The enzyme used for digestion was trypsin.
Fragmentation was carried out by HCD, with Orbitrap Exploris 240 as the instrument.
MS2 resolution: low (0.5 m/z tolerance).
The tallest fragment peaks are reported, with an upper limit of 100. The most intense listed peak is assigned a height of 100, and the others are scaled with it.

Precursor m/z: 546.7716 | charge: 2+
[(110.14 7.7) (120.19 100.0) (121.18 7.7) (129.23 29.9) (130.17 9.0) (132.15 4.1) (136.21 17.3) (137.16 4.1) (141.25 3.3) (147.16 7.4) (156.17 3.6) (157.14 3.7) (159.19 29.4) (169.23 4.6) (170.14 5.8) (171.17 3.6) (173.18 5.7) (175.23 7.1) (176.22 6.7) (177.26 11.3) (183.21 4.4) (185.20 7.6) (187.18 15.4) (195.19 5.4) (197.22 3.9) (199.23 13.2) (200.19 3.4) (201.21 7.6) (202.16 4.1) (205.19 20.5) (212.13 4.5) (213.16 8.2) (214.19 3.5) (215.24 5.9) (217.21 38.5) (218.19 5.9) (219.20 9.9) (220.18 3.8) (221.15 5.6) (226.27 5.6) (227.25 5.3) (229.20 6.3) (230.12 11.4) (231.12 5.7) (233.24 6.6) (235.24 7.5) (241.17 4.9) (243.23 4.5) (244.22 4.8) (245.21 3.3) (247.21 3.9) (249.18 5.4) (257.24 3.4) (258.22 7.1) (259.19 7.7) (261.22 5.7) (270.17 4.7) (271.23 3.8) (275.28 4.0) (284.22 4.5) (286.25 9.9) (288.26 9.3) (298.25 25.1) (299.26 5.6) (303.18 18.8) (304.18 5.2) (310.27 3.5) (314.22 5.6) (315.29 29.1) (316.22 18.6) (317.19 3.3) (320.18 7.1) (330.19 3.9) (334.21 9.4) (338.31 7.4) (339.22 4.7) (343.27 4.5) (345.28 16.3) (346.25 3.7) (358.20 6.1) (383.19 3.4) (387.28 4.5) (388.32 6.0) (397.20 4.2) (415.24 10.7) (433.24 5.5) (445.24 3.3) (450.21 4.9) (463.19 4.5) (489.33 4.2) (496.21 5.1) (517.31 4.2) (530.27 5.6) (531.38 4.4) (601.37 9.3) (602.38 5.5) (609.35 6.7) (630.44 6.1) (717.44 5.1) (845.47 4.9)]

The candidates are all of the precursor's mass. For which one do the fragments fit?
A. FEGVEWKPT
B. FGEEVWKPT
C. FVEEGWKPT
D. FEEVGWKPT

Choice B, FGEEVWKPT.

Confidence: almost certain
Fragment annotation: 217.21 -> y2, 345.28 -> y3, 630.44 -> y5, 205.19 -> b2, 334.21 -> b3, 463.19 -> b4, 199.23 -> y2-H2O, 187.18 -> b2-H2O, 445.24 -> b4-H2O, 177.26 -> a2, 159.19 -> W immonium